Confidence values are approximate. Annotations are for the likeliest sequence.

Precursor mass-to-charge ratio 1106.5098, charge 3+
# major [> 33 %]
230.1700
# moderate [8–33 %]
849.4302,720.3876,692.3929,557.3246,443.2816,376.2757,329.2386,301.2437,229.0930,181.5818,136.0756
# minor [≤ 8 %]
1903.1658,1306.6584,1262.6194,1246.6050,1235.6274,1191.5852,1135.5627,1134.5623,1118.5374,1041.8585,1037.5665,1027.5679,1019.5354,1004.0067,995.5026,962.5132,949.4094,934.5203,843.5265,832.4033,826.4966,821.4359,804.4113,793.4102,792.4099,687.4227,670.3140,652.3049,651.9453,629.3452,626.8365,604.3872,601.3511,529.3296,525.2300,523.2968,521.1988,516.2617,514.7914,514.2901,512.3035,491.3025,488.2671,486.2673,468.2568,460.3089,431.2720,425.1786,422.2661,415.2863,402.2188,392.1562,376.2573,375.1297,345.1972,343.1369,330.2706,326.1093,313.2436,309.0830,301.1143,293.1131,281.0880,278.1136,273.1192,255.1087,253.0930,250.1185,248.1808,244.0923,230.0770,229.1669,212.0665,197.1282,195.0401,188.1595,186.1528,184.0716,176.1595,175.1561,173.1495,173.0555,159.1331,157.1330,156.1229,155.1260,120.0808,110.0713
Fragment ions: 376.2757 (y1); 491.3025 (y2); 604.3872 (y3); 329.2386 (b1); 443.2816 (b2); 557.3246 (b3); 720.3876 (b4); 849.4302 (b5); 962.5132 (b6); 1019.5354 (b7); 1134.5623 (b8); 1191.5852 (b9); 1262.6194 (b10); 687.4227 (y4-H3PO4); 843.5265 (y5-H3PO4); 422.2661 (y5-H3PO4++); 523.2968 (y7-H3PO4++); 832.4033 (b5-NH3); 301.2437 (a1); 415.2863 (a2); 529.3296 (a3); 692.3929 (a4); 821.4359 (a5); 934.5203 (a6); 230.0770 (GDG internal); 244.0923 (DGA internal); 301.1143 (GDGA internal); 343.1369 (NNN internal); 392.1562 (NNY internal); 521.1988 (NNYE internal); 136.0756 (immonium Y); 230.1700 (intact tag)
Candidates, best first:
- (+229.16)-VNNYEIGDGAINNNVY(+79.97)DSDRT(+79.97)IDK(+229.16), medium, 80%
- (+229.16)-VNNYEIGDGAINNNVY(+79.97)DS(+79.97)DRTIDK(+229.16), very low, 10%
- (+229.16)-VNNYEIGDGAINNNVYDS(+79.97)DRT(+79.97)IDK(+229.16), very low, 5%
Protein match: VPS13 domain-containing protein, putative (PF3D7_1346400, C0H5H6)
Residues: 2415-2438
Organism: Plasmodium falciparum

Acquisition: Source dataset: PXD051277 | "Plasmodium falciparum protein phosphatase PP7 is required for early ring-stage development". The origin of the sample is Plasmodium falciparum 3D7. The study examines the role of the calcium-dependent phosphatase PP7 in asexual blood-stage Plasmodium falciparum using a rapamycin-inducible DiCre gene disruption line. Schizonts from vehicle (DMSO) and rapamycin-treated PP7-HA:loxP parasites (five replicates each) were pooled into one TMT10plex set for phosphoproteomics, so each run mixes both conditions. Sample conditions: strain: 3D7 DiCre PP7-HA:loxP; material: schizonts (saponin-lysed parasite pellet); medium: RPMI 1640 with Albumax II in human erythrocytes; extract: SMOAC phosphopeptide enrichment, basic reversed-phase fractionation; tmt channels: vehicle (DMSO) vs rapamycin-induced PP7 disruption, 5 each; fraction: fraction 4. enzyme=trypsin. Data were collected with HCD fragmentation on Orbitrap Eclipse.